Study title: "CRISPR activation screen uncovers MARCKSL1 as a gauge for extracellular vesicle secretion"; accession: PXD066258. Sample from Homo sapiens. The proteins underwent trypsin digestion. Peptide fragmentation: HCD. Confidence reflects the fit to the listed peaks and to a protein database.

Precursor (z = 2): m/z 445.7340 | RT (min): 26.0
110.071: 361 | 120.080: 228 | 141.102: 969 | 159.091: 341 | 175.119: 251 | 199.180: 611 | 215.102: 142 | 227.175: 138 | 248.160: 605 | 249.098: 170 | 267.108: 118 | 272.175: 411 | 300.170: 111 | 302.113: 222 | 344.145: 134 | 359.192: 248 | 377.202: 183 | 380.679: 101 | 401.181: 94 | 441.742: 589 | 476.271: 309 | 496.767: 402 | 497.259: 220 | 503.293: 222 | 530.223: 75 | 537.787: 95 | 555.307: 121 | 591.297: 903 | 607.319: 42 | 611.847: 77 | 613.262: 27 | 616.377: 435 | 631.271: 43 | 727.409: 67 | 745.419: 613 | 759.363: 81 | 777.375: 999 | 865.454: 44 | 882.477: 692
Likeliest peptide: IWDVETK
Posterior probability: 99%
Molecular formula: C41H63N9O13
Precursor mass error: -1.2 ppm
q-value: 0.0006
Protein: Gem-associated protein 5 (GEMIN5, Q8TEQ6)
Species: Homo sapiens
Assignments:
- 159.09: W immonium
- 248.16: y2
- 272.18: a2
- 300.17: b2
- 344.15: int(DVE)
- 359.19: y3-H2O
- 377.20: y3
- 380.68: y6-NH3^2+
- 401.18: int(WDV)
- 476.27: y4
- 530.22: int(WDVE)
- 591.30: y5
- 759.36: y6-H2O
- 777.38: y6